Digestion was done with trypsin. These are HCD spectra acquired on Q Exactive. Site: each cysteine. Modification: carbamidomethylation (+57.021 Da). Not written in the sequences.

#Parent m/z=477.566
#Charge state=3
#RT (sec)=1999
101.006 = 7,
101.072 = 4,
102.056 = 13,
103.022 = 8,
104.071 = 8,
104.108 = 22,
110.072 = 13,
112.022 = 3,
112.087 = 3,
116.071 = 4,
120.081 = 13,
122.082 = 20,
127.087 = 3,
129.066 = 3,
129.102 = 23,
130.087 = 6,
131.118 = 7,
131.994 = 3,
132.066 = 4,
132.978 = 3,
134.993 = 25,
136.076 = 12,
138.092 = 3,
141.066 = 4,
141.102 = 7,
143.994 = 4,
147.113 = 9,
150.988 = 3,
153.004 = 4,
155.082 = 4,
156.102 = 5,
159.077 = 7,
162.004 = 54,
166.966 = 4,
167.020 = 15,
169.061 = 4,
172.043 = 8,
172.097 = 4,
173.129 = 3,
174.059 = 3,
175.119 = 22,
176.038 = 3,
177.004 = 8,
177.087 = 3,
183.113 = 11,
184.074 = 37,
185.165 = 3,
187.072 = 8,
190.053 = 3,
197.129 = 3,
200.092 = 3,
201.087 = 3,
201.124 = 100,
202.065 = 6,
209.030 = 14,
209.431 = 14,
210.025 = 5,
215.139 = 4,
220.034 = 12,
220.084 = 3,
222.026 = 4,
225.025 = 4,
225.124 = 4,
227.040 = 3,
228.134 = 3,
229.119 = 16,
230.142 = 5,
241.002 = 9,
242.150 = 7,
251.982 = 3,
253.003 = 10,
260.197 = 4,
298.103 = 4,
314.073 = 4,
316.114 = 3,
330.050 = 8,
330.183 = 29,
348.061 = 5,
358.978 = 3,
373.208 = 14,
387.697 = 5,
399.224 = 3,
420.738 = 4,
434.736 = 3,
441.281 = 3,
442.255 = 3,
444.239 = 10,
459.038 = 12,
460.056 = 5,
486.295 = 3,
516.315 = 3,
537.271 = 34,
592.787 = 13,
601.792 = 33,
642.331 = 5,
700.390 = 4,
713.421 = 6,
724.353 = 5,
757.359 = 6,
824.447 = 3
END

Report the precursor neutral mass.
It is 1429.676 Da, since (m/z − 1.00728) × 3 gives that value.

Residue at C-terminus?
Arginine, written R.

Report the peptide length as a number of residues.
The peptide has 12 residues.

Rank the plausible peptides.
DLEGELDAEQRR
Match probability: 99%

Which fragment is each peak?
175.12,y1
230.14,y3²⁺
330.18,y5²⁺
387.70,y6²⁺
444.24,y7²⁺
537.27,y9²⁺
601.79,y10²⁺
229.12,b2
442.26,y3-NH3
642.33,y5-NH3
757.36,y6-NH3
592.79,y10-H2O²⁺
201.12,a2
298.10,internal-EGE-H2O
316.11,internal-EGE
101.07,Q immonium
102.06,E immonium
112.09,R-NH3 immonium

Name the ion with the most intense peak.
What appears at m/z 201.124 is a2, namely the first 2 residues (DL), charge 1+, minus CO.

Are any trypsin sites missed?
Yes, 1; the enzyme did not cut after R11.